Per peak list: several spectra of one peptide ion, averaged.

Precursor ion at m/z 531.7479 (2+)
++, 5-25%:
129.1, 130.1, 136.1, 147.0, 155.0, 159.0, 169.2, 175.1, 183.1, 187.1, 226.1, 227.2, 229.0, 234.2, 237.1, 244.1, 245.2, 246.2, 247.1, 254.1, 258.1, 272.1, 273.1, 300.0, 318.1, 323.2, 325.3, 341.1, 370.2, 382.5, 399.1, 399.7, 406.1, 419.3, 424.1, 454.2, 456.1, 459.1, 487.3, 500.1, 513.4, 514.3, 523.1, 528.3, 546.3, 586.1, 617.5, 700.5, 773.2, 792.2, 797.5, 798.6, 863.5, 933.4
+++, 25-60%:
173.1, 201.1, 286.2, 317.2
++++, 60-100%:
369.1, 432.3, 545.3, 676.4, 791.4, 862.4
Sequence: EAADMLDAAR (almost certain, 99%)
Mods: none | Backbone bonds with an ion: 9 of 9 | From protein: 23S rRNA 5-hydroxycytidine C2501 synthase (rlhA, P76104) | Location: 495-504 | Taxon: Escherichia coli
Interpreted peaks: 173.1 = a2 | 175.1 = y1 | 183.1 = b2-H2O | 201.1 = b2 | 244.1 = a3 | 246.2 = y2 | 254.1 = b3-H2O | 272.1 = b3 | 317.2 = y3 | 369.1 = b4-H2O | 370.2 = b4-H2O iso1 | 432.3 = y4 | 500.1 = b5-H2O | 528.3 = y5-NH3 | 545.3 = y5 | 546.3 = y5 iso1 | 676.4 = y6 | 791.4 = y7 | 792.2 = y7 iso1 | 862.4 = y8 | 863.5 = y8 iso1 | 933.4 = y9

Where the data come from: The sample is from Escherichia coli. Peptide fragmentation: HCD. Fragment masses are of low resolution, good to about 0.5 m/z.